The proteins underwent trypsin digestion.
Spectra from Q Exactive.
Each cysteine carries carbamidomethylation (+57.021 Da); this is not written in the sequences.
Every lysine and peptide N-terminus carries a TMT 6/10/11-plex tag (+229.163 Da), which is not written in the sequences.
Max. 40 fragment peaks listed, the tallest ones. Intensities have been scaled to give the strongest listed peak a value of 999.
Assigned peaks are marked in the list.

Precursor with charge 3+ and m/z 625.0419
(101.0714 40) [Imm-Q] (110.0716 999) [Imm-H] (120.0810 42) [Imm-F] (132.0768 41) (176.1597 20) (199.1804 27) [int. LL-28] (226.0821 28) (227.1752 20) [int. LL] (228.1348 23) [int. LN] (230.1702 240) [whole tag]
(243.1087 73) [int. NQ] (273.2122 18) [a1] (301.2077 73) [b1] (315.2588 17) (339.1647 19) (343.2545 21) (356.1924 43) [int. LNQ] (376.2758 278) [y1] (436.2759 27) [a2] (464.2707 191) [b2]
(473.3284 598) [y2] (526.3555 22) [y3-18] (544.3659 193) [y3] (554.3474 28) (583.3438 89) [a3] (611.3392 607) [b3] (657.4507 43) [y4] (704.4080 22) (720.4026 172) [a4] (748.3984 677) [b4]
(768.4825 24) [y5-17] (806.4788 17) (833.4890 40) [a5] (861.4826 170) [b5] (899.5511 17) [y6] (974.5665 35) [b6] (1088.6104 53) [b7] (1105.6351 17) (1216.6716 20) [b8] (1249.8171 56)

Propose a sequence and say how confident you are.
1) AYFHLLNQIAPK (confident)

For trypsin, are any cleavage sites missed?
None were missed.